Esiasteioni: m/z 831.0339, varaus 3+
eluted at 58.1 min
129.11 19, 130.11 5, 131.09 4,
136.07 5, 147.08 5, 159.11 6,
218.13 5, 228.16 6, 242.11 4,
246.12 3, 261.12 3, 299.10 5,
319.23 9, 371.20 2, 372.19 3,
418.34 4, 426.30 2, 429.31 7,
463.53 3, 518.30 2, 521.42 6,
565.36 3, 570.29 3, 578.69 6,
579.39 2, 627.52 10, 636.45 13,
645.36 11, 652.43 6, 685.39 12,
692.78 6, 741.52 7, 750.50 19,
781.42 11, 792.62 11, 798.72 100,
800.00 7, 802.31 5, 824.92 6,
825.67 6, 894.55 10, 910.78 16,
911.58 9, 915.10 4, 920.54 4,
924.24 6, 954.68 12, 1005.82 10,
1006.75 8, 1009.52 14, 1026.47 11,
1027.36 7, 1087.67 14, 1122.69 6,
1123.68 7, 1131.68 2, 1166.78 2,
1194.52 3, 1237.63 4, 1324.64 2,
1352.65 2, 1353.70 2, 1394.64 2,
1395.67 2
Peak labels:
y2 +AK: 218.13
y3 +T: 319.23
y4 +V: 418.34
y5 +F: 565.36
y6 +S: 652.43
y7 +E: 781.42
y8 +I: 894.55
y9 +D: 1009.52
y10 +L: 1122.69
y11 +D: 1237.63
y12 +D: 1352.65
b6: 645.36
b8^2 +PD: 429.31
b10^2 +S[+79.9663]D: 570.29
b12^2 +DD: 685.39
b16^2: 920.54
y1-H2O: 129.11
b10-H3PO4^2: 521.42
b11-H3PO4^2: 578.69
b12-H3PO4^2: 636.45
b13-H3PO4^2: 692.78
b14-H3PO4^2: 750.50
precursor-H3PO4^3: 798.72
y12 isotope: 1353.70
Peptide matches: {"SSGREKPDS[+79.9663]DDDLDIESFVTAK": 0.95}
Formula: C100H160N27O45P
Monoisotopic mass: 2490.0799 Da
Precursor error: -0.0 ppm
Explained intensity: 55%
Cleavages seen: 13 of 21
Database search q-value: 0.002
Measured neutral mass: 2490.080 Da
Residues the ladder does not order: S1-K6, P7-D8, S9-D10, A21-K22

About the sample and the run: Species: Mus musculus. Conditions of this sample: strain: TX1072 female embryonic stem cell line or derived clone; material: embryonic stem cell nuclear extract; extract: anti-FLAG immunoprecipitation, on-bead digest. The enzyme used for digestion was trypsin. Setup: Orbitrap Fusion, HCD. Fragment m/z values are accurate only to about 0.5.